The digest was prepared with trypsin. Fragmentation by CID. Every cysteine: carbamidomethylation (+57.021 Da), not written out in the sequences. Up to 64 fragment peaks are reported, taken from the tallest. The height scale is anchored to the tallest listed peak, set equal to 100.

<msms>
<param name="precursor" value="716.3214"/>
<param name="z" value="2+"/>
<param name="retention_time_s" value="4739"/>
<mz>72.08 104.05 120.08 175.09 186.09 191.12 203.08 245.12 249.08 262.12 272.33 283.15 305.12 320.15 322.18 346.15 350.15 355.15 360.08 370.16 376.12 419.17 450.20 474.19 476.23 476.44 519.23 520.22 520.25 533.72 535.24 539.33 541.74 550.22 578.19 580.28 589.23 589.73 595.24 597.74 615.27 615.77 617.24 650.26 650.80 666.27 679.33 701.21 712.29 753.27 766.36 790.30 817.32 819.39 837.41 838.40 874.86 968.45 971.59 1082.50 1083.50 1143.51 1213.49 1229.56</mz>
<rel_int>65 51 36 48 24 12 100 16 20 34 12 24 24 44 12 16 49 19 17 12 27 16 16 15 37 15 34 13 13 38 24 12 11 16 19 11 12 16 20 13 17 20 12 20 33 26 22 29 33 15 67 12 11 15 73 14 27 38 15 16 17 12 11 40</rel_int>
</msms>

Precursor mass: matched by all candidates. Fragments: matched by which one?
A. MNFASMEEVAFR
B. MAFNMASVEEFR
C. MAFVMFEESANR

MAFNMASVEEFR (B).

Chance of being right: 99%
Annotated peaks:
y2 +FR: 322.18
y4 +EE: 580.28
y5 +V: 679.33
y6 +S: 766.36
y7 +A: 837.41
y8 +M: 968.45
y9 +N: 1082.50
y9(2+): 541.74
y10 +F: 1229.56
y11(2+) +A: 650.80
b2 +MA: 203.08
b3 +F: 350.15
b5 +NM: 595.24
b6 +A: 666.27
y7-H2O: 819.39
y8-NH3(2+): 476.23
a2: 175.09
FN internal: 262.12
Imm-M: 104.05
Imm-F: 120.08